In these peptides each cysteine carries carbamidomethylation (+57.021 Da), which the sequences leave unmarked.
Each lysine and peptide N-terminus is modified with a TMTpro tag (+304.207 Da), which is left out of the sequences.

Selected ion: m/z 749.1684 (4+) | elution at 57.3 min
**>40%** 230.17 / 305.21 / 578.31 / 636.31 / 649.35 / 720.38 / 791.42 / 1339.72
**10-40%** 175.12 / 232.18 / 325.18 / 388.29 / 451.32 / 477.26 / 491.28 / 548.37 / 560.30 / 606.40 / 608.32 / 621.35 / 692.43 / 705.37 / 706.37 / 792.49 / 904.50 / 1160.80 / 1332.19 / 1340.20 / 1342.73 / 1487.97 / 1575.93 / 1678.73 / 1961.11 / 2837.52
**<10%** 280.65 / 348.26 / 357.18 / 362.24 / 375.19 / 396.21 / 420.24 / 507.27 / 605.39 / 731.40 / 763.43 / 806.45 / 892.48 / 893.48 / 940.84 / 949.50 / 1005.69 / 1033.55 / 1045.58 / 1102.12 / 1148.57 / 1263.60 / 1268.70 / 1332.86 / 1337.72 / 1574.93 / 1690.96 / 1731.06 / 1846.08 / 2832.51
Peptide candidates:
#1 GDTAAALEDDNEGDKKK | 99%
Calculated monoisotopic mass: 2992.6459 Da | Precursor mass error: -0.5 ppm | Bond coverage: 13 of 16 | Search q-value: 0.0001 | Protein match: Eukaryotic translation initiation factor 5B (Eif5b, Q05D44) | Organism: Mus musculus | Observed mass: 2992.644 Da
Peak annotations:
  305.21 whole tag
  362.24 b(1)
  451.32 y(1)
  477.26 b(2)
  560.30 b(3)-H2O
  578.31 b(3)
  621.35 a(4)
  649.35 b(4)
  720.38 b(5)
  763.43 a(6)
  791.42 b(6)
  904.50 b(7)
  1033.55 b(8)
  1045.58 y(10)++
  1102.12 y(11)++
  1148.57 b(9)
  1263.60 b(10)
  1487.97 y(5)
  1678.73 b(14)
  1731.06 y(7)
  1846.08 y(8)
  1961.11 y(9)

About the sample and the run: The sample was prepared from Mus musculus. Conditions of this sample: material: chondrocytes; extract: total protein (unenriched); fraction: 10. The proteins were cleaved with trypsin. The measurements were made on Orbitrap Fusion Lumos.